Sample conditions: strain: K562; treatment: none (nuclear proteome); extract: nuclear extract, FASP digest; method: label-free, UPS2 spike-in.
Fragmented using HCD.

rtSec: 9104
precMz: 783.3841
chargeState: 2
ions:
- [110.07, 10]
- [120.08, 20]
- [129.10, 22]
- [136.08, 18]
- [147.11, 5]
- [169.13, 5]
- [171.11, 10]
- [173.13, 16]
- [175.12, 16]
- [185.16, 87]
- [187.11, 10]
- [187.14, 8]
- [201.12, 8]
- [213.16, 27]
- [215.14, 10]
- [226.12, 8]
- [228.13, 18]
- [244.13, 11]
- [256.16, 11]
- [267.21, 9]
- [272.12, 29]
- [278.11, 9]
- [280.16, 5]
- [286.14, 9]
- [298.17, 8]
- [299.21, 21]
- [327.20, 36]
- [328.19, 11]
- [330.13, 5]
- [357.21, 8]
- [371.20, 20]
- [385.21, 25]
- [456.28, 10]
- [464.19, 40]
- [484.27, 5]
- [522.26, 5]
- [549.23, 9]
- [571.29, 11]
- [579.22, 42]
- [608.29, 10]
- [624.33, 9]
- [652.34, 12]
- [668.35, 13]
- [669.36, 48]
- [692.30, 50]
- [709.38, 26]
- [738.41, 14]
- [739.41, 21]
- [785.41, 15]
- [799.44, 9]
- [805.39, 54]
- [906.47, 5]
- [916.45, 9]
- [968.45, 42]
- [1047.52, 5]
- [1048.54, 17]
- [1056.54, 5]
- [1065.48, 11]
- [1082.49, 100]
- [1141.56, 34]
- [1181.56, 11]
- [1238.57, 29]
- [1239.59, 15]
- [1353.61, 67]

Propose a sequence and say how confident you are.
#1 VIDGVNYLIDC(+57.02)ER [high]

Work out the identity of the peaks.
Y immonium = 136.08, y(1) = 175.12, a(2) = 185.16, b(2) = 213.16, int DGV = 272.12, int NY = 278.11, int IDG = 286.14, b(3) = 328.19, a(4) = 357.21, b(4) = 385.21, a(5) = 456.28, y(3) = 464.19, b(5) = 484.27, y(4) = 579.22, y(5) = 692.30, y(6) = 805.39, y(7) = 968.45, y(8) = 1082.49, y(9) = 1181.56, y(10) = 1238.57, y(11) = 1353.61